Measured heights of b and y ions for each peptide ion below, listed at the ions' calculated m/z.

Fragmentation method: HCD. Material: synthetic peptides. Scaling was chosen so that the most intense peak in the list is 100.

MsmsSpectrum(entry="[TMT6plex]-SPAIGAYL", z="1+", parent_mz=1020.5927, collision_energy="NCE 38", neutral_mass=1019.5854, mz=np.array([295.165,317.202,414.255,485.292,536.308,598.376,655.398,704.398,726.435,889.498]), intensity=np.array([9.00,97.02,7.00,100.00,1.00,29.00,38.99,3.00,17.00,3.00]), assignment=["y2","b1","b2","b3","y5","b4","b5","y7","b6","b7"])

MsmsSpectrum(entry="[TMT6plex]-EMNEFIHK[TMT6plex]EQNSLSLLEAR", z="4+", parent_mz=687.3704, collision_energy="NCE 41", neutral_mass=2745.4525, mz=np.array([175.119,246.156,359.213,375.199,488.283,490.253,496.608,539.622,565.779,582.308,601.367,604.296,620.322,649.333,688.399,716.038,733.339,744.408,801.483,808.962,877.492,880.407,888.515,934.034,993.491,1002.558,1130.616,1259.659]), intensity=np.array([37.99,58.01,21.00,11.00,16.00,18.01,11.00,7.00,6.00,11.00,12.00,42.99,9.00,7.00,60.01,3.00,100.00,4.00,13.00,17.00,17.00,60.01,13.00,4.00,26.00,11.00,7.00,7.00]), assignment=["y1","y2","b1","y3","y4","b2","b8^3","b9^3","b7^2","b10^3","y5","b3","b11^3","b12^3","y6","b14^3","b4","b8^2","y7","y12^2","y13^2","b5","y8","y14^2","b6","y9","y10","y11"])

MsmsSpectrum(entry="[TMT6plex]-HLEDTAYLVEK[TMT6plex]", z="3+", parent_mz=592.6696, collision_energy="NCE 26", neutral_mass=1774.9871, mz=np.array([302.697,305.182,359.239,362.695,367.229,376.276,413.219,440.771,448.737,480.313,505.318,530.269,586.811,604.387,609.356,636.345,717.471,724.383,825.430,880.534,896.468,1059.531,1172.615]), intensity=np.array([7.00,1.00,3.00,5.00,2.00,31.01,23.00,1.00,64.99,1.00,100.00,58.98,15.00,85.99,3.00,3.00,27.00,4.00,5.00,11.00,50.98,39.99,11.00]), assignment=["y3^2","b3^2","y4^2","b4^2","b1","y1","b5^2","y5^2","b6^2","b2","y2","b7^2","b8^2","y3","b3","b9^2","y4","b4","b5","y5","b6","b7","b8"])

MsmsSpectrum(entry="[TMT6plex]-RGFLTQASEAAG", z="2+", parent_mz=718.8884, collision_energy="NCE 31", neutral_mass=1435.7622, mz=np.array([147.076,218.114,386.271,466.779,502.298,545.814,590.361,610.335,645.854,681.372,703.445,804.493,932.552,1003.589,1090.621,1219.663,1290.700]), intensity=np.array([6.00,3.00,2.00,11.00,14.00,20.00,1.00,100.00,87.01,36.01,3.00,2.00,3.00,3.00,2.00,3.00,1.00]), assignment=["y2","y3","b1","b6^2","b7^2","b8^2","b3","b9^2","b10^2","b11^2","b4","b5","b6","b7","b8","b9","b10"])

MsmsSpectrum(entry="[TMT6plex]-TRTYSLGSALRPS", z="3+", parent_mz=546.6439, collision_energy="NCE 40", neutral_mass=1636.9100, mz=np.array([106.050,203.103,244.163,294.687,331.218,359.204,376.219,419.735,472.288,476.277,504.787,543.325,548.303,583.822,630.357,640.364,687.378,800.462,887.495,1050.558,1095.600,1151.605,1166.637]), intensity=np.array([9.00,100.00,11.00,11.00,6.00,11.00,5.00,10.00,17.00,9.00,14.00,26.00,49.00,54.98,22.00,26.00,79.00,24.00,14.00,9.00,6.00,5.00,6.00]), assignment=["y1","y2","b2^2","b3^2","b1","y3","b4^2","b5^2","y4","b6^2","b7^2","y5","b8^2","b9^2","y6","b10^2","y7","y8","y9","y10","b8","y11","b9"])